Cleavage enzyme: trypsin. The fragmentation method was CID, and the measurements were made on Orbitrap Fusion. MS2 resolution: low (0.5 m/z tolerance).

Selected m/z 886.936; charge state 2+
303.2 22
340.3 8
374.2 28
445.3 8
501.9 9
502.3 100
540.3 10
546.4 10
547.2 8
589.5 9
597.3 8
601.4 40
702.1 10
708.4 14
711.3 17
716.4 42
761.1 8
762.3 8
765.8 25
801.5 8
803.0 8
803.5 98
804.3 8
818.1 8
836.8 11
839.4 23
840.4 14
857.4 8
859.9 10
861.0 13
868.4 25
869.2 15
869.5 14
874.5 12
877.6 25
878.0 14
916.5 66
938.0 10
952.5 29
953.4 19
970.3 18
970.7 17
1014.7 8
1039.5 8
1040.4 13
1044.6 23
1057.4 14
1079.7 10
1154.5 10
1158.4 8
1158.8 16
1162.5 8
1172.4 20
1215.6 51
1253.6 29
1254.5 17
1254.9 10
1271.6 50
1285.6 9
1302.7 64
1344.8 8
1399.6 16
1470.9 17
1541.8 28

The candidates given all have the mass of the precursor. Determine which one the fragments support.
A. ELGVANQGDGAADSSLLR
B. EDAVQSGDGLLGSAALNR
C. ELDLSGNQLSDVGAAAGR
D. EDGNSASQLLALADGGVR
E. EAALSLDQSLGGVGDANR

C = ELDLSGNQLSDVGAAAGR. Looking at matched b and y ions, we get 5 for A, 1 for B, 22 for C, 0 for D and 0 for E.

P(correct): 0.99
Peak assignments: y3 (303.2), b3-H2O (340.3), y4 (374.2), y5 (445.3), y6 (502.3), b5-H2O (540.3), b6-H2O (597.3), y7 (601.4), y15++ (708.4), y8 (716.4), y9 (803.5), y9 M+1 (804.3), b8-H2O (839.4), b8 (857.4), precursor-H2O++ (878.0), y10 (916.5), b9-H2O (952.5), b9-H2O M+1 (953.4), b9 (970.7), b10-H2O (1039.5), y11 (1044.6), b10 (1057.4), b11-H2O (1154.5), y12 (1158.8), y13 (1215.6), b12-H2O (1253.6), b12-H2O M+1 (1254.5), b12 (1271.6), y14 (1302.7), b14 (1399.6), b15 (1470.9), b16 (1541.8)